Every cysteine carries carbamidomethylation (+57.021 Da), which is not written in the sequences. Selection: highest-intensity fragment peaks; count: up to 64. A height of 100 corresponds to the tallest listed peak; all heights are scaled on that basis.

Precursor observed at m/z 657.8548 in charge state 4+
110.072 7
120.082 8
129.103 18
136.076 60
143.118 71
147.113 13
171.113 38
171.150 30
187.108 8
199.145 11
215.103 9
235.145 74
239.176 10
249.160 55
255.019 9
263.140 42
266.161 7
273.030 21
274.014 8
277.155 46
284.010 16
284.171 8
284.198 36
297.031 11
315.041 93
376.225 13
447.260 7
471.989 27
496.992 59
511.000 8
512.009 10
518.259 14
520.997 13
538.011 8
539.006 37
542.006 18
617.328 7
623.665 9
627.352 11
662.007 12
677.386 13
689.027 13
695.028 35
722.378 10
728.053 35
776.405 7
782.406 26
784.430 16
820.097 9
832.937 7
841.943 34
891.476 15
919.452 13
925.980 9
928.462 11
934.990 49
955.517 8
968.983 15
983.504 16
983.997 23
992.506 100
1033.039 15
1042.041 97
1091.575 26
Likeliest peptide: GIIYVVDSVDVDRLEEAKTELHK
Confidence: 99%
Chemical formula: C116H190N30O39
Theoretical neutral mass: 2627.3806 Da
Mass error: +3.6 ppm
Intensity explained: 70%
Backbone bonds with an ion: 14 of 22
Protein: ADP-ribosylation factor-like protein 4C (ARL4C, P56559)
Location: 88-110
Residues the ladder does not order: G1-I2, V11-D12, R13-E15, E16-K18, T19-L21
Labelled peaks:
110.072 7 H immonium
120.082 8 unassigned
129.103 18 y1-H2O+
136.076 60 Y immonium
143.118 71 a2+
147.113 13 y1+
171.113 38 b2+
171.150 30 VV-CO internal
187.108 8 SV internal
199.145 11 VV internal
215.103 9 VD internal
235.145 74 YV-CO internal
239.176 10 unassigned
249.160 55 IY-CO internal
255.019 9 unassigned
263.140 42 YV internal
266.161 7 y2-H2O+
273.030 21 unassigned
274.014 8 unassigned
277.155 46 IY internal
284.010 16 unassigned
284.171 8 y2+
284.198 36 b3+
297.031 11 unassigned
315.041 93 unassigned
376.225 13 IYV internal
447.260 7 b4+
471.989 27 unassigned
496.992 59 unassigned
511.000 8 unassigned
512.009 10 unassigned
518.259 14 unassigned
520.997 13 unassigned
538.011 8 unassigned
539.006 37 unassigned
542.006 18 unassigned
617.328 7 unassigned
623.665 9 y16+++
627.352 11 y5+
662.007 12 y17+++
677.386 13 y11++
689.027 13 unassigned
695.028 35 y18+++
722.378 10 unassigned
728.053 35 y19+++
776.405 7 unassigned
782.406 26 unassigned
784.430 16 y13++
820.097 9 y21+++
832.937 7 y14-H2O++
841.943 34 y14++
891.476 15 y15++
919.452 13 unassigned
925.980 9 y16-H2O++
928.462 11 unassigned
934.990 49 y16++
955.517 8 y8+
968.983 15 unassigned
983.504 16 y17-H2O++
983.997 23 y17-NH3++
992.506 100 y17++
1033.039 15 y18-H2O++
1042.041 97 y18++
1091.575 26 y19++

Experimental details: The sample was prepared from Homo sapiens. Precursors were fragmented using HCD.